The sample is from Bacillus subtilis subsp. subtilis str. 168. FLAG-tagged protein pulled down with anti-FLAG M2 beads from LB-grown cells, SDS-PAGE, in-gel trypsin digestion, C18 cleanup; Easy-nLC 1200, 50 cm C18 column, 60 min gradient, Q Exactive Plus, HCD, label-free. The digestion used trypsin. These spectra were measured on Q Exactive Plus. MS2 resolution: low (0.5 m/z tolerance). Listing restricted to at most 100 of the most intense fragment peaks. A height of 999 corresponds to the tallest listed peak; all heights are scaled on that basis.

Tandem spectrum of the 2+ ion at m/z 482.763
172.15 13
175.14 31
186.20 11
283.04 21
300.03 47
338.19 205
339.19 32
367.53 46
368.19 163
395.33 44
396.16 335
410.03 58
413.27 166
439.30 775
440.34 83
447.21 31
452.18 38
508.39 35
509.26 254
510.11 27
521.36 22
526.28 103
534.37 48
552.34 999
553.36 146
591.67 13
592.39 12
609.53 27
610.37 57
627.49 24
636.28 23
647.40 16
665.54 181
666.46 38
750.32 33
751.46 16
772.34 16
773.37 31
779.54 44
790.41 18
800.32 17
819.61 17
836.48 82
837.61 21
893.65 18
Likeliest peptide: AGGNLLTYR (0.99)
Calculated monoisotopic mass: 963.5138 Da | Intensity explained: 87% | Cleavages seen: 8 of 8 | Protein match: Surfactin synthase subunit 2 (srfAB, Q04747) | Species: Bacillus subtilis | Observed mass: 963.511 Da | Residues whose order the peaks leave open: none
Fragment assignments: y1 175.14, b4-NH3 283.04, b4 300.03, y2 338.19, b5-H2O 395.33, b5-NH3 396.16, b5 413.27, y3 439.30, y3 iso1 440.34, y8(2+) 447.21, b6-H2O 508.39, b6-NH3 509.26, b6-NH3 iso1 510.11, b6 526.28, y4-H2O 534.37, y4 552.34, y4 iso1 553.36, b7-NH3 610.37, b7 627.49, y5-H2O 647.40, y5 665.54, y5 iso1 666.46, b8-NH3 773.37, y6 779.54, b8 790.41, y7 836.48, y7 iso1 837.61